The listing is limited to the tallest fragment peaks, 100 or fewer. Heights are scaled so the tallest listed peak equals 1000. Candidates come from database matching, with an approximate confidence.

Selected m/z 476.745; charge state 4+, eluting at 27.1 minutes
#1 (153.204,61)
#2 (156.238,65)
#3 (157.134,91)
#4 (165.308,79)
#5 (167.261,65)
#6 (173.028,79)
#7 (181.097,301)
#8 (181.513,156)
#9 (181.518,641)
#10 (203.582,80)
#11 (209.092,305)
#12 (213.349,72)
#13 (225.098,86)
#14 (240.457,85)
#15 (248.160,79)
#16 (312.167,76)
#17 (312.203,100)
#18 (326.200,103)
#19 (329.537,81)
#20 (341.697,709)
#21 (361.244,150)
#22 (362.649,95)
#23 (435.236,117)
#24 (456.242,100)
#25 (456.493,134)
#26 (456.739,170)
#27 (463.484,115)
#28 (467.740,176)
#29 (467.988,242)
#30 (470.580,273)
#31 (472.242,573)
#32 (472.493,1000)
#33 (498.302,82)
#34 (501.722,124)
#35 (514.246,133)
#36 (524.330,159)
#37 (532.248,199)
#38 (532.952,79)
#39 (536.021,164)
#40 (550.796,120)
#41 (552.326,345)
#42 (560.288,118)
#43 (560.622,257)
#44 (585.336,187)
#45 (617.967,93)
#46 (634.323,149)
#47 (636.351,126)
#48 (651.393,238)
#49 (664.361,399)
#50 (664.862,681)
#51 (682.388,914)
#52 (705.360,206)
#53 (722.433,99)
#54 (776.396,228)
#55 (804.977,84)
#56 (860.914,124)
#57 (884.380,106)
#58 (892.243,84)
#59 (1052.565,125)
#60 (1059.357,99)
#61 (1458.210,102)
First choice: QPSTM(+15.99)ADKYALPSHLTK
Conf.: 0.90
Calculated monoisotopic mass: 1902.9509 Da
Share of listed intensity explained: 34%
Bond coverage: 6 of 16
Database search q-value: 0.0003
Source protein: Uncharacterized protein (CHLRE_15g641451v5, A0A2K3CWV5)
Taxon: Chlamydomonas reinhardtii
Observed mass: 1902.951 Da
Fragment matches: 209.092 b2-NH3, 248.160 y2, 341.697 y6 2+, 361.244 y3, 435.236 internal-LPSH, 472.242 precursor-H2O 4+, 472.493 precursor-H2O 4+ isotope, 498.302 y4, 560.288 y15 3+, 585.336 y5, 682.388 y6

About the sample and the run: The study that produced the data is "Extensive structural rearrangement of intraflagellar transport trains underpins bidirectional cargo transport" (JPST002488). Origin (species): Chlamydomonas reinhardtii. Recorded for this sample: strain: CC-4422 (dhc1b-3, mt+); genotype: dhc1b-3 temperature-sensitive dynein-2 heavy chain mutant; material: cilia; treatment: 34 °C for 10 hours, in situ DSSO cross-linking; medium: Tris-acetate-phosphate (TAP); extract: DSSO cross-linked peptides, size exclusion chromatography fraction; fraction: SEC C4. Protease used: trypsin. Measured on Orbitrap Eclipse.